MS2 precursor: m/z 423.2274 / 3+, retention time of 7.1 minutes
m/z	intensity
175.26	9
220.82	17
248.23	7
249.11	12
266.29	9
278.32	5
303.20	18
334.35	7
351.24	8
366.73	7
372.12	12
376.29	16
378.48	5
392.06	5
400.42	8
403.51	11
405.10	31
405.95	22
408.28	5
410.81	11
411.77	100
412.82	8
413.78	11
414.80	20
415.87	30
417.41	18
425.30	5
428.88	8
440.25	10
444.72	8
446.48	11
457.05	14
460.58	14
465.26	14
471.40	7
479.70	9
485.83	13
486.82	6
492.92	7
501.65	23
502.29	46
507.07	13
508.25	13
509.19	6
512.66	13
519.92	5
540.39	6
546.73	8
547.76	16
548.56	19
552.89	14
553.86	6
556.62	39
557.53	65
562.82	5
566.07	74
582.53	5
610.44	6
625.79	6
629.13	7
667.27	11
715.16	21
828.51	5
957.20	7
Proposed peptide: HQYATNLHKR
Conf.: 0.99
Modifications: none
Calculated monoisotopic mass: 1266.6582 Da
Residues whose order the peaks leave open: A4-T5
Explained peaks: y3^2 = 220.82; y2 = 303.20; y5^2 = 334.35; b7^2 = 414.80; precursor-18^3 = 417.41; b3 = 428.88; y3 = 440.25; y8^2 = 501.65; b9^2 = 547.76; y9^2 = 566.07; y5 = 667.27; b6 = 715.16

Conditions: Species of origin: Trichococcus patagoniensis. Experimental condition: strain: DSM 18806T; material: cells; treatment: growth at 30 °C; extract: French press lysate, in-gel tryptic digest; fraction: gel slice a. Protein digestion was performed with trypsin. MS/MS on LTQ Orbitrap, fragmentation by CID. The fragment scans are low resolution (about ±0.5 m/z).